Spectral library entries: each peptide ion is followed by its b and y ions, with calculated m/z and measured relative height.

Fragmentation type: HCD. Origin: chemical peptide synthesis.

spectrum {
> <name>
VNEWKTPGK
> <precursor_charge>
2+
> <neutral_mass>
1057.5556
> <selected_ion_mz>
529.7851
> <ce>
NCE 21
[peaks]
147.113;95 "y1"
204.134;34 "y2"
214.119;684 "b2"
301.187;583 "y3"
343.161;500 "b3"
402.235;435 "y4"
423.229;212 "y7++"
480.251;1000 "y8++"
657.336;126 "b5"
716.409;655 "y6"
758.383;369 "b6"
845.452;802 "y7"
855.436;55 "b7"
912.457;80 "b8"
959.495;120 "y8"
}

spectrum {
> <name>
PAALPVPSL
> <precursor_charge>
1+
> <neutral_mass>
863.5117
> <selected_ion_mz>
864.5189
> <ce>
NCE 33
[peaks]
169.097;69 "b2"
219.134;24 "y2"
240.134;573 "b3"
316.187;1000 "y3"
353.218;473 "b4"
415.255;23 "y4"
450.271;324 "b5"
512.308;219 "y5"
549.340;330 "b6"
625.392;43 "y6"
646.392;16 "b7"
696.429;4 "y7"
733.424;13 "b8"
}

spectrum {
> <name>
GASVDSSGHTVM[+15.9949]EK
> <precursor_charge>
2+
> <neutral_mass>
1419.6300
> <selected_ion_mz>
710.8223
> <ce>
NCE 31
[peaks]
129.066;249 "b2"
147.113;164 "y1"
216.098;737 "b3"
423.191;502 "y3"
496.229;269 "y9++"
522.259;292 "y4"
553.743;428 "y10++"
603.277;449 "y11++"
623.307;337 "y5"
646.793;679 "y12++"
904.419;485 "y8"
991.451;668 "y9"
1106.478;1000 "y10"
}

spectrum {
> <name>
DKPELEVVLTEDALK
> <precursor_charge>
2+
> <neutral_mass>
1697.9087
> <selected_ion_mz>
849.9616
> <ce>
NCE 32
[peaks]
147.113;306 "y1"
244.129;333 "b2"
260.197;209 "y2"
331.234;260 "y3"
341.182;70 "b3"
406.213;9 "b7++"
446.261;257 "y4"
455.748;29 "b8++"
470.225;149 "b4"
562.814;9 "b10++"
575.304;205 "y5"
583.309;109 "b5"
676.351;532 "y6"
684.848;31 "b12++"
712.351;112 "b6"
728.401;983 "y13++"
789.435;830 "y7"
792.448;235 "y14++"
811.420;157 "b7"
888.504;1000 "y8"
910.488;160 "b8"
987.572;754 "y9"
1023.572;102 "b9"
1116.615;771 "y10"
1124.620;29 "b10"
1229.699;677 "y11"
1358.741;281 "y12"
1368.689;57 "b12"
1439.726;56 "b13"
1455.794;926 "y13"
1552.810;11 "b14"
}

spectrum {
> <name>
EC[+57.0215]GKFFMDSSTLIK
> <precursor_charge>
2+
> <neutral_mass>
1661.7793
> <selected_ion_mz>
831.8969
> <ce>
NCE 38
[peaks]
147.113;1000 "y1"
260.197;740 "y2"
290.081;394 "b2"
347.102;97 "b3"
373.281;232 "y3"
474.329;200 "y4"
475.197;117 "b4"
561.361;100 "y5"
622.265;294 "b5"
648.393;336 "y6"
763.420;193 "y7"
769.334;95 "b6"
894.460;268 "y8"
900.374;60 "b7"
1015.401;37 "b8"
1041.529;340 "y9"
1102.433;35 "b9"
1188.597;220 "y10"
}